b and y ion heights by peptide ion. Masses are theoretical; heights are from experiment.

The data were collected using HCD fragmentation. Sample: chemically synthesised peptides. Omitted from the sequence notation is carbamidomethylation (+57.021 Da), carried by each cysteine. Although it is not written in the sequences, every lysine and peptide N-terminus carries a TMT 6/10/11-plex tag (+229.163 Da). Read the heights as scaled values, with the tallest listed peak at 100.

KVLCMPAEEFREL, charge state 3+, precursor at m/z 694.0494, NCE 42
<peaks>
132.10/4 "y1"
294.22/52 "b1^2+"
343.75/60 "b2^2+"
400.29/55 "b3^2+"
417.25/6 "y3"
480.31/100 "b4^2+"
545.83/45 "b5^2+"
564.31/45 "y4"
587.43/29 "b1"
594.36/5 "b6^2+"
629.87/18 "b7^2+"
686.50/14 "b2"
693.36/14 "y5"
694.40/32 "b8^2+"
758.92/4 "b9^2+"
799.58/9 "b3"
822.40/9 "y6"
893.44/16 "y7"
959.61/10 "b4"
990.49/39 "y8"
1090.65/6 "b5"
1121.53/9 "y9"
1281.56/10 "y10"
1394.64/5 "y11"
1493.71/4 "y12"
</peaks>

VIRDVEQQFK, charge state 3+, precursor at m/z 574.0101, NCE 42
<peaks>
299.72/7 "b3^2+"
329.24/31 "b1"
357.23/32 "b4^2+"
376.28/100 "y1"
406.76/5 "b5^2+"
442.32/24 "b2"
471.28/20 "b6^2+"
523.34/53 "y2"
535.31/15 "b7^2+"
599.34/16 "b8^2+"
651.40/25 "y3"
672.88/4 "b9^2+"
713.45/9 "b4"
779.46/15 "y4"
908.50/7 "y5"
941.56/10 "b6"
1069.62/9 "b7"
</peaks>

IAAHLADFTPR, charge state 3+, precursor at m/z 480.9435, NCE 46
<peaks>
175.12/12 "y1"
272.17/14 "y2"
311.70/8 "b4^2+"
343.25/38 "b1"
373.22/2 "y3"
414.29/98 "b2"
461.27/1 "b7^2+"
485.33/100 "b3"
520.29/21 "y4"
622.39/6 "b4"
635.31/5 "y5"
706.35/8 "y6"
819.44/2 "y7"
</peaks>

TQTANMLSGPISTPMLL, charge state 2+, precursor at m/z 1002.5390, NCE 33
<peaks>
245.19/33 "y2"
331.22/5 "b1"
376.23/5 "y3"
459.28/11 "b2"
473.28/100 "y4"
560.32/11 "b3"
574.33/8 "y5"
631.36/18 "b4"
745.40/47 "b5"
876.44/78 "b6"
928.52/3 "y9"
989.53/92 "b7"
1076.56/67 "b8"
1133.58/81 "b9"
1230.64/4 "b10"
1343.72/40 "b11"
1430.75/18 "b12"
1531.80/18 "b13"
</peaks>

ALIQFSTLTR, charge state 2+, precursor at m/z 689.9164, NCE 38
<peaks>
175.12/82 "y1"
276.17/12 "y2"
301.21/100 "b1"
389.25/7 "y3"
414.29/86 "b2"
490.30/6 "y4"
527.38/56 "b3"
577.33/10 "y5"
655.43/56 "b4"
724.40/16 "y6"
802.50/16 "b5"
852.46/22 "y7"
889.53/13 "b6"
965.54/23 "y8"
990.58/11 "b7"
1078.63/21 "y9"
1103.67/4 "b8"
1204.71/9 "b9"
</peaks>

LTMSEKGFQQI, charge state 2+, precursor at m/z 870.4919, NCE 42
<peaks>
132.10/4 "y1"
260.16/2 "y2"
343.25/100 "b1"
444.30/72 "b2"
574.84/14 "b6^2+"
575.34/39 "b3"
603.35/25 "b7^2+"
662.37/33 "b4"
676.89/17 "b8^2+"
740.92/20 "b9^2+"
791.42/45 "b5"
804.94/5 "b10^2+"
949.57/15 "y6"
1078.61/5 "y7"
1148.67/5 "b6"
1165.64/5 "y8"
1296.68/5 "y9"
1397.73/5 "y10"
</peaks>

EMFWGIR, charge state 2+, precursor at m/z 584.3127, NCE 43
<peaks>
175.12/100 "y1"
288.20/21 "y2"
345.22/9 "y3"
359.21/58 "b1"
490.25/49 "b2"
531.30/13 "y4"
637.32/45 "b3"
678.37/7 "y5"
809.41/13 "y6"
823.40/11 "b4"
880.42/22 "b5"
</peaks>

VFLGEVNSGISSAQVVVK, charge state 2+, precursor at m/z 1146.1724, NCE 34
<peaks>
329.24/67 "b1"
376.28/100 "y1"
475.34/67 "y2"
476.31/63 "b2"
574.41/59 "y3"
589.39/52 "b3"
646.41/19 "b4"
673.48/26 "y4"
775.46/63 "b5"
801.54/19 "y5"
872.58/15 "y6"
874.52/41 "b6"
959.61/15 "y7"
988.57/30 "b7"
1046.64/33 "y8"
1075.60/15 "b8"
1132.62/22 "b9"
1159.72/7 "y9"
1216.75/15 "y10"
1245.70/26 "b10"
1303.78/15 "y11"
1332.74/11 "b11"
1417.82/19 "y12"
1419.77/4 "b12"
1490.81/7 "b13"
1516.89/7 "y13"
1618.86/7 "b14"
1702.95/11 "y15"
1717.93/7 "b15"
1816.04/4 "y16"
1817.00/7 "b16"
1963.11/4 "y17"
</peaks>

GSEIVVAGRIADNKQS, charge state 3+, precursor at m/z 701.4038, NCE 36
<peaks>
287.19/4 "b1"
374.22/3 "b2"
503.27/14 "b3"
549.83/15 "b9^2+"
591.37/4 "y3"
606.37/2 "b10^2+"
609.34/2 "y9^2+"
616.35/17 "b4"
641.89/3 "b11^2+"
644.86/2 "y10^2+"
694.40/4 "y11^2+"
699.40/100 "b12^2+"
705.41/50 "y4"
715.42/25 "b5"
743.93/4 "y12^2+"
756.42/2 "b13^2+"
800.47/7 "y13^2+"
814.49/11 "b6"
820.44/7 "y5"
864.99/2 "y14^2+"
885.52/3 "b7"
891.47/8 "y6"
908.51/3 "y15^2+"
942.55/2 "b8"
1004.56/6 "y7"
1397.80/1 "b12"
</peaks>

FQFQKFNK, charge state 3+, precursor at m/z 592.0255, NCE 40
<peaks>
376.28/77 "y1"
377.24/87 "b1"
490.32/64 "y2"
497.83/23 "y4^2+"
505.30/100 "b2"
561.86/18 "y5^2+"
569.34/28 "b5^2+"
635.39/38 "y6^2+"
637.39/92 "y3"
642.88/15 "b6^2+"
652.37/46 "b3"
699.42/41 "y7^2+"
699.90/51 "b7^2+"
780.42/51 "b4"
994.64/15 "y4"
1122.70/8 "y5"
1269.77/10 "y6"
</peaks>

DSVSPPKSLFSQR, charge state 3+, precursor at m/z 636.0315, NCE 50
<peaks>
175.12/74 "y1"
303.18/11 "y2"
345.20/77 "b1"
390.21/11 "y3"
432.23/100 "b2"
531.30/54 "b3"
537.28/10 "y4"
585.35/9 "b7^2+"
596.36/7 "y8^2+"
618.33/67 "b4"
628.87/8 "b8^2+"
644.88/2 "y9^2+"
650.36/9 "y5"
685.41/4 "b9^2+"
737.39/15 "y6"
1094.65/2 "y7"
1191.70/6 "y8"
1288.76/5 "y9"
1375.79/2 "y10"
</peaks>